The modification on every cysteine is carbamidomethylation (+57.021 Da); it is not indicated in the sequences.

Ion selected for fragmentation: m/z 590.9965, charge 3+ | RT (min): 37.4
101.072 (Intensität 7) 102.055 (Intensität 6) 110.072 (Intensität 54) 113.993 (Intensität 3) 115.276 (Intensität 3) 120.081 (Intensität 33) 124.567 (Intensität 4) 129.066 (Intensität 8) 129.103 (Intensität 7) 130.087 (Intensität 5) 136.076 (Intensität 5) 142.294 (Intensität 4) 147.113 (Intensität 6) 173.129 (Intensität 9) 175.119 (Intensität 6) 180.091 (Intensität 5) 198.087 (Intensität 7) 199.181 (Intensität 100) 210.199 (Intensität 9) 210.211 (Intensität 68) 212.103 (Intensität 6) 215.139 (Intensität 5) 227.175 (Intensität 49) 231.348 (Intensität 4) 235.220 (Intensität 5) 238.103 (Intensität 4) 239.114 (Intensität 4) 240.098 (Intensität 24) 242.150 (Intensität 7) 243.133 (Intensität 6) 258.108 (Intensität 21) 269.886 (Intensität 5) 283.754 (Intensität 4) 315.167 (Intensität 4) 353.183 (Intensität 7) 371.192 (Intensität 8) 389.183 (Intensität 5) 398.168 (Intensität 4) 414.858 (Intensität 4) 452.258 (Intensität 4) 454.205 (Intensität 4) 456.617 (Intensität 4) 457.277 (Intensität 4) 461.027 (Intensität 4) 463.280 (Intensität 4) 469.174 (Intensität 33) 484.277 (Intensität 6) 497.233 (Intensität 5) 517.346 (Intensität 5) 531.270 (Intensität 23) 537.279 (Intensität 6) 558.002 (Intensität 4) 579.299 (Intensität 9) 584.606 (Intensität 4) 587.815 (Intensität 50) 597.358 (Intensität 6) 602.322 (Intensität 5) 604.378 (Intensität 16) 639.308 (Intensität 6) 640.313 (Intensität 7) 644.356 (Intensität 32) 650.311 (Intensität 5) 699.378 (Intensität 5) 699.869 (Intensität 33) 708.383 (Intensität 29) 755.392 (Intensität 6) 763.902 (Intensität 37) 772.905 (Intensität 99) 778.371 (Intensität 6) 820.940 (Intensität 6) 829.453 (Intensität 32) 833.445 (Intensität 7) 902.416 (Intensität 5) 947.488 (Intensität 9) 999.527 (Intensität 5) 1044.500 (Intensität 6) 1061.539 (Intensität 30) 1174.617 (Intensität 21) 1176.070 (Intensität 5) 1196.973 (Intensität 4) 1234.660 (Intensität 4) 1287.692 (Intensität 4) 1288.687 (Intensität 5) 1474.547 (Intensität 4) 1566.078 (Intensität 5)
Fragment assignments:
147.113	y1
517.346	y4
604.378	y5
833.445	y7
947.488	y8
1061.539	y9
531.270	y9++
1174.617	y10
587.815	y10++
1287.692	y11
644.356	y11++
708.383	y12++
772.905	y13++
829.453	y14++
227.175	b2
484.277	b4
597.358	b5
129.103	y1-H2O
130.087	y1-NH3
1044.500	y9-NH3
579.299	y10-NH3++
699.378	y12-H2O++
699.869	y12-NH3++
763.902	y13-H2O++
820.940	y14-NH3++
199.181	a2
215.139	int(LT)
240.098	int(EQ-H2O)
242.150	int(QI)
243.133	int(LE)
258.108	int(EQ)
353.183	int(LEQ-H2O)
371.192	int(LEQ)
101.072	Imm-Q
102.055	Imm-E
1288.687	y11 iso1
Sequence: LLEQILNNNDSLTRK
Estimated confidence: 0.99
Other possibilities: none
Modifications: none; Formula: C75H131N23O26; Matched intensity: 64%; Bonds covered: 11 of 14; Protein match: Protein TALPID3 (KIAA0586, Q9BVV6); Precursor neutral mass: 1769.968 Da; Residues the ladder does not order: N9-D10, L12-R14

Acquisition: Sample origin: Homo sapiens. Sample details: strain: U2OS; material: cells; method: Q Exactive HF; fraction: F5. The digesting enzyme was trypsin. Fragmentation | HCD.